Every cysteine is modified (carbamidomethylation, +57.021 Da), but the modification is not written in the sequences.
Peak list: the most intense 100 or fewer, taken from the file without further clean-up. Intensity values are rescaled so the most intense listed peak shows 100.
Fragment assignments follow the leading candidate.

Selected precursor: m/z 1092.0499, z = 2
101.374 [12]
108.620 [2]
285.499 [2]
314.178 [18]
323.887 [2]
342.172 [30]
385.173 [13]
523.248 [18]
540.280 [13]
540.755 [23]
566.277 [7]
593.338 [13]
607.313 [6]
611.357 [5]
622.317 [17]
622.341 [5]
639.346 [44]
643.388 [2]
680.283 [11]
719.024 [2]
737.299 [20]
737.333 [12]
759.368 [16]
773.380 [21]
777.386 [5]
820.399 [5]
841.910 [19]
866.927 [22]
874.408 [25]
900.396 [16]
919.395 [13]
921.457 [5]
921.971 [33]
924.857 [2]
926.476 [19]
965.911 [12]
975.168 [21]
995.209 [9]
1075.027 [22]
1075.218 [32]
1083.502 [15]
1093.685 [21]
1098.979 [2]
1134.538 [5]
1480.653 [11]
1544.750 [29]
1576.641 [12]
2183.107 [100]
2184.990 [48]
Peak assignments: 777.386 y7; 1544.750 y15; 921.457 y18^2+ +PTV; 342.172 b4; 540.280 b6 +PT; 639.346 b7 +V; 314.178 y3-17; 759.368 y7-18; 523.248 b6-17; 622.317 b7-17
Top candidate: NAGVPTVPGSDGLLQSTEEGVR
Chance of being right: 60%
Next best: another sequence or form (40%)
Neutral mass: 2182.085 Da

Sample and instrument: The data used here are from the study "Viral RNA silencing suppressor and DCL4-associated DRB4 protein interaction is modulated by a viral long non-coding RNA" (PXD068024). Sample from Nicotiana benthamiana. Sample conditions: material: leaf; treatment: TurboID-EYFP-p14 (bait); extract: streptavidin enrichment of biotinylated proteins; dose: 200 µM biotin; time: 40 h post-infiltration plus 6 h biotin; method: timsTOF Pro 2, DDA. Proteolytic enzyme: trypsin.